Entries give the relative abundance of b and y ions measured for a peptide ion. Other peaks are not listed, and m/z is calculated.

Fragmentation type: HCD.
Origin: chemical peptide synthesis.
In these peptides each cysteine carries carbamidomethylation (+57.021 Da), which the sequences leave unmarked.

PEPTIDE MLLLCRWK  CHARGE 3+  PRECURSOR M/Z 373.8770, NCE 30
147.113 ... 1100 (y1)
245.132 ... 900 (b2)
325.166 ... 800 (y4^2+)
333.192 ... 400 (y2)
358.216 ... 400 (b3)
381.708 ... 4299 (y5^2+)
438.250 ... 4600 (y6^2+)
489.293 ... 1100 (y3)
494.792 ... 1400 (y7^2+)
649.324 ... 9399 (y4)
762.408 ... 10000 (y5)
875.492 ... 2000 (y6)

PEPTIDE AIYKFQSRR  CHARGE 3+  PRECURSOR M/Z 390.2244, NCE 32
175.119 ... 1801 (y1)
185.128 ... 300 (b2)
347.193 ... 1600 (y5^2+)
411.241 ... 3201 (y6^2+)
418.252 ... 300 (y3)
492.772 ... 10000 (y7^2+)
546.311 ... 400 (y4)
549.314 ... 1000 (y8^2+)
693.379 ... 800 (y5)

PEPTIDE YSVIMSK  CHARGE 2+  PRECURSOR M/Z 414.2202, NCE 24
147.113 ... 500 (y1)
234.145 ... 2300 (y2)
251.103 ... 3799 (b2)
289.173 ... 200 (y5^2+)
350.171 ... 400 (b3)
365.185 ... 3301 (y3)
463.255 ... 100 (b4)
478.269 ... 4399 (y4)
577.338 ... 7998 (y5)
664.370 ... 10000 (y6)

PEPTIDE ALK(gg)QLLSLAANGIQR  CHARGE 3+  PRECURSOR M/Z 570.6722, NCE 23
175.119 ... 800 (y1)
185.128 ... 900 (b2)
294.167 ... 600 (y5^2+)
303.178 ... 900 (y2)
329.685 ... 700 (y6^2+)
334.708 ... 500 (b5^2+)
365.204 ... 1500 (y7^2+)
391.250 ... 1100 (b6^2+)
416.262 ... 700 (y3)
421.746 ... 1200 (y8^2+)
427.266 ... 700 (b3)
434.766 ... 1500 (b7^2+)
465.262 ... 1400 (y9^2+)
473.283 ... 3301 (y4)
491.308 ... 2100 (b8^2+)
521.804 ... 400 (y10^2+)
526.827 ... 3899 (b9^2+)
555.325 ... 400 (b4)
562.345 ... 1801 (b10^2+)
587.326 ... 7002 (y5)
619.367 ... 500 (b11^2+)
647.878 ... 800 (b12^2+)
658.363 ... 10000 (y6)
668.409 ... 2000 (b5)
729.400 ... 9102 (y7)
763.444 ... 1899 (y13^2+)
768.449 ... 200 (b14^2+)
781.493 ... 2600 (b6)
842.484 ... 1500 (y8)
868.525 ... 3101 (b7)
929.516 ... 3201 (y9)
981.609 ... 1300 (b8)
1042.600 ... 200 (y10)
1052.646 ... 700 (b9)
1123.683 ... 300 (b10)

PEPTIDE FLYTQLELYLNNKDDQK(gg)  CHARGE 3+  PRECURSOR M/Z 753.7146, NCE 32
261.156 ... 10000 (y1)
389.214 ... 900 (y2)
424.223 ... 800 (b3)
504.241 ... 600 (y3)
525.271 ... 400 (b4)
619.268 ... 1100 (y4)
653.329 ... 500 (b5)
682.844 ... 400 (y10^2+)
747.363 ... 1899 (y5)
803.907 ... 400 (y12^2+)
861.406 ... 2400 (y6)
878.451 ... 300 (b14^2+)
895.456 ... 600 (b7)
918.460 ... 600 (y14^2+)
975.449 ... 3899 (y7)
999.992 ... 700 (y15^2+)
1008.540 ... 400 (b8)
1088.533 ... 3101 (y8)
1251.596 ... 2600 (y9)
1364.680 ... 1400 (y10)
1493.723 ... 800 (y11)
1606.807 ... 300 (y12)

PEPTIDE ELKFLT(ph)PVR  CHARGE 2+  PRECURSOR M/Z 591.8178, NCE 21
175.119 ... 1899 (y1)
243.134 ... 600 (b2)
371.240 ... 10000 (y3)
470.754 ... 7598 (y7^2+)
518.297 ... 1000 (b4)
527.296 ... 6201 (y8^2+)
552.254 ... 2900 (y4)
631.381 ... 2000 (b5)
665.338 ... 2500 (y5)
812.395 ... 7500 (b6)
940.502 ... 1200 (y7)

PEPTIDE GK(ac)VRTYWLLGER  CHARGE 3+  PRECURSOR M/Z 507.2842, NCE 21
175.119 ... 300 (y1)
228.134 ... 1000 (b2)
237.637 ... 1400 (y4^2+)
294.179 ... 1100 (y5^2+)
304.162 ... 300 (y2)
327.203 ... 200 (b3)
361.183 ... 7598 (y3)
374.211 ... 700 (b6^2+)
387.219 ... 900 (y6^2+)
467.251 ... 4700 (b7^2+)
474.267 ... 10000 (y4)
483.304 ... 300 (b4)
523.793 ... 5698 (b8^2+)
580.335 ... 1700 (b9^2+)
584.352 ... 300 (b5)
587.351 ... 3999 (y5)
597.325 ... 900 (y9^2+)
608.846 ... 100 (b10^2+)
646.859 ... 3799 (y10^2+)
747.415 ... 2300 (b6)
773.430 ... 1100 (y6)
933.494 ... 3201 (b7)
1046.578 ... 2000 (b8)

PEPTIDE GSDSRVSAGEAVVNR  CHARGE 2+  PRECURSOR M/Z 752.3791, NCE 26
175.119 ... 500 (y1)
388.230 ... 100 (y3)
503.221 ... 200 (b5)
509.233 ... 200 (b11^2+)
558.336 ... 600 (y5)
602.289 ... 100 (b6)
622.839 ... 10000 (y12^2+)
680.352 ... 300 (y13^2+)
815.437 ... 100 (y8)
902.469 ... 400 (y9)
946.422 ... 400 (b10)
1001.537 ... 400 (y10)
1017.460 ... 100 (b11)
1116.528 ... 200 (b12)
1215.596 ... 100 (b13)
1329.639 ... 300 (b14)

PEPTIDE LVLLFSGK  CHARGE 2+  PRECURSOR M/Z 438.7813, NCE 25
204.134 ... 300 (y2)
213.160 ... 3999 (b2)
291.166 ... 800 (y3)
326.244 ... 600 (b3)
332.705 ... 300 (y6^2+)
438.235 ... 2000 (y4)
551.319 ... 1899 (y5)
664.403 ... 10000 (y6)
763.471 ... 1000 (y7)

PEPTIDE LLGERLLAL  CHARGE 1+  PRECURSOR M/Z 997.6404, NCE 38
227.175 ... 2500 (b2)
284.197 ... 1200 (b3)
413.239 ... 600 (b4)
569.341 ... 5200 (b5)
585.408 ... 2000 (y5)
682.425 ... 600 (b6)
714.451 ... 300 (y6)
771.472 ... 400 (y7)
795.509 ... 700 (b7)
866.546 ... 1000 (b8)
884.556 ... 10000 (y8)